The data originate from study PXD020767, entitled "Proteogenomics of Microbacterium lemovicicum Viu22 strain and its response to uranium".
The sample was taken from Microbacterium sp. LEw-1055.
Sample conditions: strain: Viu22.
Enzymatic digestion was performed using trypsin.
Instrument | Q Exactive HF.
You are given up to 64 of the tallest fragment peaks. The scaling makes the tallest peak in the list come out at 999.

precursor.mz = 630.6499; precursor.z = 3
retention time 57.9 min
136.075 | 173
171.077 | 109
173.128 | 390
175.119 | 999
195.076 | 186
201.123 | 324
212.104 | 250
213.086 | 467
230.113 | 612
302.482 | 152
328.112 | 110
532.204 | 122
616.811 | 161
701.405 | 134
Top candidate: ISTQIDPDFGDEAAVRR
Est. probability: 0.90
Precursor mass error: -0.0 ppm
Explained intensity: 85%
Precursor neutral mass: 1888.928 Da
Ions assigned: 175.119 [y1], 701.405 [y6], 616.811 [y11^2+], 201.123 [b2], 173.128 [a2], 212.104 [TQ-H2O internal], 213.086 [DP internal], 230.113 [TQ internal], 328.112 [DPD internal], 532.204 [PDFGD internal]